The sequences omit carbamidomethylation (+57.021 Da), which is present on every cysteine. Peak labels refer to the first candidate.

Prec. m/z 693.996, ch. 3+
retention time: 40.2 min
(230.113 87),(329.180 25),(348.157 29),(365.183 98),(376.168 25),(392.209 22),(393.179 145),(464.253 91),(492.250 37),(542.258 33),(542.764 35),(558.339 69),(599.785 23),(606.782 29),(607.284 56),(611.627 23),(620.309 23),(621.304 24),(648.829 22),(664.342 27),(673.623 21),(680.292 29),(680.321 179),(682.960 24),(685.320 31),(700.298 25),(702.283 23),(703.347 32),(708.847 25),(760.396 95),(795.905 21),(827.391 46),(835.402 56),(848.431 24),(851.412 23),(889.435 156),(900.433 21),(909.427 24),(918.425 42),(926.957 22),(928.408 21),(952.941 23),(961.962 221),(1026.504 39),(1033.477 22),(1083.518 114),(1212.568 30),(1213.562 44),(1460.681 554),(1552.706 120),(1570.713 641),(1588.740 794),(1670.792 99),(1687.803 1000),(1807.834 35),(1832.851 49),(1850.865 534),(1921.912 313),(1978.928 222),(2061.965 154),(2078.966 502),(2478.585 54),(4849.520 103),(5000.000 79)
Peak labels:
- 558.34: y5
- 760.40: y7
- 889.44: y8
- 1026.50: y9
- 1083.52: y10
- 542.26: y10^2+
- 1212.57: y11
- 606.78: y11^2+
- 680.32: y12^2+
- 1460.68: y13
- 1588.74: y14
- 1687.80: y15
- 1850.87: y16
- 1921.91: y17
- 1978.93: y18
- 230.11: b3
- 393.18: b4
- 492.25: b5
- 620.31: b6
- 1570.71: y14-H2O
- 1670.79: y15-NH3
- 835.40: y15-H2O^2+
- 1832.85: y16-H2O
- 952.94: y17-NH3^2+
- 703.35: b7-H2O
- 365.18: a4
- 464.25: a5
- 542.76: y10^2+ M+1
- 1213.56: y11 M+1
Matches: {"TGAYVQTFEGHESDVNAVR": "almost certain"}
Formula: C89H134N26O32; Share of listed intensity explained: 74%; Observed mass: 2078.966 Da

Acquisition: The sample was taken from Adineta vaga. Protease for the digest: trypsin. MS instrument: timsTOF Pro.